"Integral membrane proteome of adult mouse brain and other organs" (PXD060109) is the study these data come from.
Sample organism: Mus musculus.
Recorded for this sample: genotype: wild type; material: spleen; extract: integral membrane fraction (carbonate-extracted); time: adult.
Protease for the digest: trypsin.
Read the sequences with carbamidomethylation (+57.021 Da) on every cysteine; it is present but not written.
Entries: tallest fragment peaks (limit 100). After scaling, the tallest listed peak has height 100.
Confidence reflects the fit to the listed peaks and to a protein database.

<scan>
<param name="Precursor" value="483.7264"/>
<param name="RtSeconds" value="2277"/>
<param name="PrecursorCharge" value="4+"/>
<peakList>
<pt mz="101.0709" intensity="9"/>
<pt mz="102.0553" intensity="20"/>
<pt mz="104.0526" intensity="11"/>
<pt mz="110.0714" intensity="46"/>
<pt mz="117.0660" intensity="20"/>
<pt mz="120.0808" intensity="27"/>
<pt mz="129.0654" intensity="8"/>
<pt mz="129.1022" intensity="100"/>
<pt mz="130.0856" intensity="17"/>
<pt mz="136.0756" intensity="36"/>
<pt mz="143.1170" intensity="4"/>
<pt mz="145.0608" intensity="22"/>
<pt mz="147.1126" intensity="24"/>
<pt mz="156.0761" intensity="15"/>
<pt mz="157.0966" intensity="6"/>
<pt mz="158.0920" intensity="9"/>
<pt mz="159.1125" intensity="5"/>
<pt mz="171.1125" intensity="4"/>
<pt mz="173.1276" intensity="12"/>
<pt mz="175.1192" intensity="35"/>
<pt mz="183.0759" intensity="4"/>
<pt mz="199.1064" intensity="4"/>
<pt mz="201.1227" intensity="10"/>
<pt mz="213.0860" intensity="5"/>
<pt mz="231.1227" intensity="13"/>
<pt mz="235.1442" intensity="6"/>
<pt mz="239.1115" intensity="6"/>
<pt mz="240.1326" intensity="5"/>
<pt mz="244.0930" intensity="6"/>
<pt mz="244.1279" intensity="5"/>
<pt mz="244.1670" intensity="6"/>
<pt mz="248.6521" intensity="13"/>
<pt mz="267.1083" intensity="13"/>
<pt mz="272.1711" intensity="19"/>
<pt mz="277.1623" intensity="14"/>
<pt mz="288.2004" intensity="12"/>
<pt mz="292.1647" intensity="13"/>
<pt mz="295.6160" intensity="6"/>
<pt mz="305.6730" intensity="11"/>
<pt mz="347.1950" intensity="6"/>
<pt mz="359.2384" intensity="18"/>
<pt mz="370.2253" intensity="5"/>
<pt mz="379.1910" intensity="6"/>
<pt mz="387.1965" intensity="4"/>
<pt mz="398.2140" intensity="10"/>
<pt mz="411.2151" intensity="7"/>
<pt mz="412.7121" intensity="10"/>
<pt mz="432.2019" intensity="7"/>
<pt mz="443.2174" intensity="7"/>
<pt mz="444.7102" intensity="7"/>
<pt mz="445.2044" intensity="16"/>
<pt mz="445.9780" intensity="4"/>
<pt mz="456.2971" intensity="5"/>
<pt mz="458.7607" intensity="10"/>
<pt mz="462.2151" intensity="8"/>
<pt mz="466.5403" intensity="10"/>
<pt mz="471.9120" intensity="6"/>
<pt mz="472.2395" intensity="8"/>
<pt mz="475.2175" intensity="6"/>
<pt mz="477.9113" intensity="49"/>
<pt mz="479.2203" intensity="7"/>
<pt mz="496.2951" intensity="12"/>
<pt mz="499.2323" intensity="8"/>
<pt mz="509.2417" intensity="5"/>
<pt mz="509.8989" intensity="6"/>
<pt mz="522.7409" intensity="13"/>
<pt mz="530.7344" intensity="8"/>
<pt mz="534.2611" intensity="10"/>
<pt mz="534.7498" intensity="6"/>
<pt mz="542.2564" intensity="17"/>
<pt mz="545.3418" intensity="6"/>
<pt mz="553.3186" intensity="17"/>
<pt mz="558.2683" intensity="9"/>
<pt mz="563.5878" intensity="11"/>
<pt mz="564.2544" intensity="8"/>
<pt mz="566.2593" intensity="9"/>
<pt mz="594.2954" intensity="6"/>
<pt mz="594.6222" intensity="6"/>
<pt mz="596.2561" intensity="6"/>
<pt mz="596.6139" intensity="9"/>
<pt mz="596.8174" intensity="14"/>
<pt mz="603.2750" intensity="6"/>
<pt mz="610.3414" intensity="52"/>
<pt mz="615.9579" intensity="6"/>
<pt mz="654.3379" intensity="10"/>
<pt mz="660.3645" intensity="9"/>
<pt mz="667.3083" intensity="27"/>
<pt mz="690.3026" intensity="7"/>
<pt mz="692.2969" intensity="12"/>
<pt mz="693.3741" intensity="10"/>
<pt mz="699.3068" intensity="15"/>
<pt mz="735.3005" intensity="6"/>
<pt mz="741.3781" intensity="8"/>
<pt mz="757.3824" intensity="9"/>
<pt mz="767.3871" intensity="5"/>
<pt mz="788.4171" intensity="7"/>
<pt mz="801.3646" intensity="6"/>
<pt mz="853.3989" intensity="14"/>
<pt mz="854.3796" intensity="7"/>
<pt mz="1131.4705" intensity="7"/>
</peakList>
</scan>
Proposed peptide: SGVYKHEAGDM(ox)MGGHAIR, probability 75%; or SGVYKHEAGDMM(ox)GGHAIR, probability 25%
Localization is not certain.
Source protein: Cathepsin B (Ctsb, P10605)
Neutral mass: 1930.876 Da
Fragment matches, assuming the first:
610.3414  y6
110.0714  immonium H
136.0756  immonium Y
175.1192  y1
667.3083  y13-CH4SO^2
145.0608  b2
117.0660  a2
102.0553  immonium E
359.2384  y3
553.3186  y5
699.3068  y13^2
277.1623  y5^2
522.7409  b10^2
248.6521  y4^2
496.2951  y4
288.2004  y2
563.5878  y15^3
104.0526  immonium M
305.6730  y6^2
466.5403  y13^3
412.7121  y8-CH4SO^2
654.3379  b6-H2O
558.2683  int(YKHE)
566.2593  y11^2
158.0920  y1-NH3
596.6139  y16^3
741.3781  y7
530.7344  y10^2
479.2203  prec-H2O^4
444.7102  y8^2
244.0930  int(AGD)
596.2561  b11^2
244.1279  b3
509.2417  y14^3